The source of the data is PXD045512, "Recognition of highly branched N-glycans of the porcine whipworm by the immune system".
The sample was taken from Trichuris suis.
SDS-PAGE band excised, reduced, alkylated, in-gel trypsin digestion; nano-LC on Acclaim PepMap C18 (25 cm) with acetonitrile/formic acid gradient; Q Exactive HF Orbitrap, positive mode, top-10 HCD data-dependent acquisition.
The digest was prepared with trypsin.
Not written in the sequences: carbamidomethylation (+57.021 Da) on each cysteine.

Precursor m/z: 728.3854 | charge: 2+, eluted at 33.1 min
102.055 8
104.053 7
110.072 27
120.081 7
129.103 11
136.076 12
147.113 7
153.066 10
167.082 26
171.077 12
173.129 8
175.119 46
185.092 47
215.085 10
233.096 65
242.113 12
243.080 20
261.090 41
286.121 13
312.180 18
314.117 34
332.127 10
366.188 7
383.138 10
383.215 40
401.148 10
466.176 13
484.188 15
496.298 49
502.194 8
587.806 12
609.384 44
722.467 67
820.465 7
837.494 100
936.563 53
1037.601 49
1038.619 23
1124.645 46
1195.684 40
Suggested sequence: EMASTVDLLLAHR 99%
Modifications: none; Molecular formula: C62H106N18O20S; Precursor error: +0.8 ppm; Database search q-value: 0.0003; Neutral mass: 1454.756 Da
Fragment ions: 102.055 = a1, 104.053 = Imm-M, 110.072 = Imm-H, 175.119 = y1, 233.096 = a2, 243.080 = b2-H2O, 261.090 = b2, 312.180 = y2, 314.117 = b3-H2O, 332.127 = b3, 366.188 = y3-NH3, 383.215 = y3, 401.148 = b4-H2O, 496.298 = y4, 502.194 = b5-H2O, 609.384 = y5, 722.467 = y6, 820.465 = y7-NH3, 837.494 = y7, 936.563 = y8, 1037.601 = y9, 1124.645 = y10, 1195.684 = y11